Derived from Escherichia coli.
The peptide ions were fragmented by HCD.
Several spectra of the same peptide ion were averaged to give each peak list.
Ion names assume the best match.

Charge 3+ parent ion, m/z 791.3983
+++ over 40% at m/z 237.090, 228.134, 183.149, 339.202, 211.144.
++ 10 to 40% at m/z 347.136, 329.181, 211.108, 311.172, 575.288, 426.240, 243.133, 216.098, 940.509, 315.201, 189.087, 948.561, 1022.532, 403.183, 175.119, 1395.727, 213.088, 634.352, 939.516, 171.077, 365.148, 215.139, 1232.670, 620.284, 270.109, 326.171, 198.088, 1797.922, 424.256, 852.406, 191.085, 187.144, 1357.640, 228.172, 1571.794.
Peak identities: 237.090 y2; 228.134 b2; 183.149 internal-PL-CO; 339.202 internal-PLQ; 211.144 internal-PL; 347.136 y3-H2O; 329.181 b3; 211.108 b2-NH3; 311.172 b3-H2O; 575.288 y5; 426.240 internal-PLQS; 216.098 internal-QS; 189.087 internal-TS; 1022.532 b10; 403.183 internal-TSVD; 1395.727 b13; 213.088 internal-DP; 171.077 internal-TS-H2O; 365.148 y3; 215.139 internal-TL; 1232.670 b12; 326.171 internal-DPL; 198.088 internal-QS-H2O; 1797.922 b17; 424.256 b4-H2O; 852.406 y15^2; 187.144 internal-TL-CO
Shortlist:
1) VQTLGAVEHSPLYTSVDPLQSM (prob. 90%)
PTMs: none
Chemical formula: C104H166N26O35S
Monoisotopic mass: 2371.1730 Da
Cleavages seen: 9 of 21
Protein match: Metalloprotease TldD (tldD, P0AGG8)
Residues: 108-129
Organism: Escherichia coli
Order not shown by the fragments: V1-Q2, L4-V7, E8-S10, P11-L12, T14-D17, P18-L19, S21-M22